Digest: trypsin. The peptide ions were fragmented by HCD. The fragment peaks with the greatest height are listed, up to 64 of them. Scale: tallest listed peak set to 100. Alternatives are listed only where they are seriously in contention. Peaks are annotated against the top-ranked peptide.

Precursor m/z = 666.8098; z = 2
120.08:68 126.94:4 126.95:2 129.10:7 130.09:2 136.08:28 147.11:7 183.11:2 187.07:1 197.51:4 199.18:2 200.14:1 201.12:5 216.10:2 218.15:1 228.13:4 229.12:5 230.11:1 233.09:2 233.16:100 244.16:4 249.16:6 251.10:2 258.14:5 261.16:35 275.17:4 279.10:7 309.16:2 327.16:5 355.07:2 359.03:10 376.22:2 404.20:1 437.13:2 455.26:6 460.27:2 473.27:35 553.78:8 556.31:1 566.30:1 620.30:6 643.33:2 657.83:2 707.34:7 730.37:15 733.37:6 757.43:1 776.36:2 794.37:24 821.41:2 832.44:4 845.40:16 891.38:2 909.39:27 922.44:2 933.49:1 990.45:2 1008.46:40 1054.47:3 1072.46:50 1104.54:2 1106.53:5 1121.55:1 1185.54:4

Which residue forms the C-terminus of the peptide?
Lysine, symbol K.

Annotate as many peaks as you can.
y1 +K 147.11
y2 +Q 275.17
y3 +T 376.22
y4 +P 473.27
y5 +M[+15.9949] 620.30
y6 +S 707.34
y7 +S 794.37
y8 +D 909.39
y9 +Y 1072.46
y10 +L 1185.54
b2 +FL 261.16
y1-H2O 129.10
y1-NH3 130.09
y2-NH3 258.14
y4-H2O 455.26
y7-CH4SO 730.37
y7-H2O 776.36
y8-CH4SO 845.40
y8-H2O 891.38
y9-CH4SO 1008.46
y10-CH4SO 1121.55
a2 233.16
int. TQ 230.11
int. YD-CO 251.10
int. YD 279.10
int. PTQ-H2O 309.16
int. PTQ 327.16
int. DSSM[+15.9949] 437.13
imm F 120.08
imm Y 136.08

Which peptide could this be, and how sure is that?
FLYDSSM[+15.9949]PTQK - very high

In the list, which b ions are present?
b2.

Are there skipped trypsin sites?
Zero.

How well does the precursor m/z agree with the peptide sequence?
The m/z should be 666.8107 in theory, so the error is -1.3 ppm.